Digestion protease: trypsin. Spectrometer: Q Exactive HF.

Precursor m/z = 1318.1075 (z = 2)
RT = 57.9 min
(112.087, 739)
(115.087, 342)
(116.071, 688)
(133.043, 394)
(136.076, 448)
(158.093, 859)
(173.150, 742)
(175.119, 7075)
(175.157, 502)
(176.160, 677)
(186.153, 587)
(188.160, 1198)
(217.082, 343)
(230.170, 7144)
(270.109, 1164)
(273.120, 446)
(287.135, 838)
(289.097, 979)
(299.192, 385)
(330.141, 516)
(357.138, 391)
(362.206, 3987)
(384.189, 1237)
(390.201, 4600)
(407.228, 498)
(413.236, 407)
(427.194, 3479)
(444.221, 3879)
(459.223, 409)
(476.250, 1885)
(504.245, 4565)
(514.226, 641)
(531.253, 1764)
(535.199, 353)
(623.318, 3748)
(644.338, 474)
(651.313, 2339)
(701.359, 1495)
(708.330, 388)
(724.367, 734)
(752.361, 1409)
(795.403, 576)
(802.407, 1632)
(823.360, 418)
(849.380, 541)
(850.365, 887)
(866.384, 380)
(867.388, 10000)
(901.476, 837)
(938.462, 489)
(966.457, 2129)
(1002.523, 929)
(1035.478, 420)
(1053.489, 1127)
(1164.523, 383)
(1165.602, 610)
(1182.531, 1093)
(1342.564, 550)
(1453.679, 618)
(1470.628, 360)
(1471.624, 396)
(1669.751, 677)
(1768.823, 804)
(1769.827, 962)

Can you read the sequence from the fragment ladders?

The precursor is at m/z 1318.1075, its charge is 2+, and its neutral mass is 2634.200 Da.

y series, read from the C-terminus, starting from water plus a proton (19.018):
y1 175.119: +156.101 = R
y 444.221: +269.102 = a gap, not read here
y 531.253: +87.032 = S
y 644.338: +113.085 = L/I
y 701.359: +57.021 = G
y 802.407: +101.048 = T
y 901.476: +99.069 = V
y 1002.523: +101.047 = T
y 1453.679: +451.156 = a gap, not read here
y 1669.751: +216.072 = a gap that could be D + T, or E + S
y 1768.823: +99.072 = V
MH+ - last y ion: 866.38 = a gap, not read here

Start at 1.007 (a proton) and follow the b series from the N-terminus:
b1 390.201: +389.194 = C(+57.02) with the terminal +229.16
b2 504.245: +114.044 = N
b3 651.313: +147.068 = F
b4 752.361: +101.048 = T
b5 867.388: +115.027 = D
b6 966.457: +99.069 = V
b7 1053.489: +87.032 = S
b8 1182.531: +129.042 = E
b9 1342.564: +160.033 = C(+57.02)
b10 1470.628: +128.064 = Q

Across the two ladders, b 1470.628 to the complement of y 1002.523: 163.06 = Y

Result: [TMT6plex]-C[Carbamidomethyl]NFTDVSEC[Carbamidomethyl]QYTVTGLS<269.102>R, incomplete where a mass is shown. L = Leu or Ile.

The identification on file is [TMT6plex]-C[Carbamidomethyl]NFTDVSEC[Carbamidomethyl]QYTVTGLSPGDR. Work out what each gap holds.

Gap 269.102 -> PGD (269.101)
Total: 2634.189 Da calculated, 2634.200 Da from the precursor.

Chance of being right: 99%
Annotated peaks: 112.09 is imm(R-17) | 133.04 is imm(C(cam)) | 136.08 is imm(Y) | 158.09 is y(1)-17 | 175.12 is y(1) | 217.08 is int TD | 230.17 is tag ion | 270.11 is int PGD | 273.12 is y(2)-17 | 289.10 is int C[Carbamidomethyl]Q | 330.14 is y(3)-17 | 357.14 is int SPGD | 362.21 is a(1) | 390.20 is b(1) | 427.19 is y(4)-17 | 444.22 is y(4) | 476.25 is a(2) | 504.25 is b(2) | 514.23 is y(5)-17 | 531.25 is y(5) | 623.32 is a(3) | 644.34 is y(6) | 651.31 is b(3) | 701.36 is y(7) | 724.37 is a(4) | 752.36 is b(4) | 802.41 is y(8) | 849.38 is b(5)-18 | 850.37 is b(5)-17 | 867.39 is b(5) | 901.48 is y(9) | 938.46 is a(6) | 966.46 is b(6) | 1002.52 is y(10) | 1035.48 is b(7)-18 | 1053.49 is b(7) | 1164.52 is b(8)-18 | 1182.53 is b(8) | 1342.56 is b(9) | 1453.68 is y(13) | 1470.63 is b(10) | 1471.62 is b(10) M+1 | 1669.75 is y(15) | 1768.82 is y(16) | 1769.83 is y(16) M+1